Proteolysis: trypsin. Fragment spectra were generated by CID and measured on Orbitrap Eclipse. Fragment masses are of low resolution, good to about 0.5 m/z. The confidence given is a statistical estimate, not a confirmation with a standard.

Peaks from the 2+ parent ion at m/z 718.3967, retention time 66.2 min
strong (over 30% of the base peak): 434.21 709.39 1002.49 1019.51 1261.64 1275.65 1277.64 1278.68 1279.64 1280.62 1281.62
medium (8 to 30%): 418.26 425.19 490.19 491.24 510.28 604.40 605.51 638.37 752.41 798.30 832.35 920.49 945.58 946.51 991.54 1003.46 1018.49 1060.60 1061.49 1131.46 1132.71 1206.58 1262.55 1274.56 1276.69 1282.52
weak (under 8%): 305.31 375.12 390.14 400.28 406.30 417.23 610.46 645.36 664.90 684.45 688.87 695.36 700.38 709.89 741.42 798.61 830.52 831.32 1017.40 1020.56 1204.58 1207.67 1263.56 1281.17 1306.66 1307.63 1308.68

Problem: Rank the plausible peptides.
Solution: [+304.2071]-EGFGGPAVLER (high)

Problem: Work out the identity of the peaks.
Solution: 417.23 = y3, 684.45 = y6, 741.42 = y7, 798.30 = y8, 945.58 = y9, 1002.49 = y10, 434.21 = b1, 491.24 = b2, 638.37 = b3, 695.36 = b4, 752.41 = b5, 920.49 = b7, 1019.51 = b8, 1132.71 = b9, 1261.64 = b10, 831.32 = b6-H2O, 406.30 = a1, 610.46 = a3, 991.54 = a8, 709.39 = precursor-H2O²⁺, 946.51 = y9 iso1, 1003.46 = y10 iso1, 1020.56 = b8 iso1, 1262.55 = b10 iso1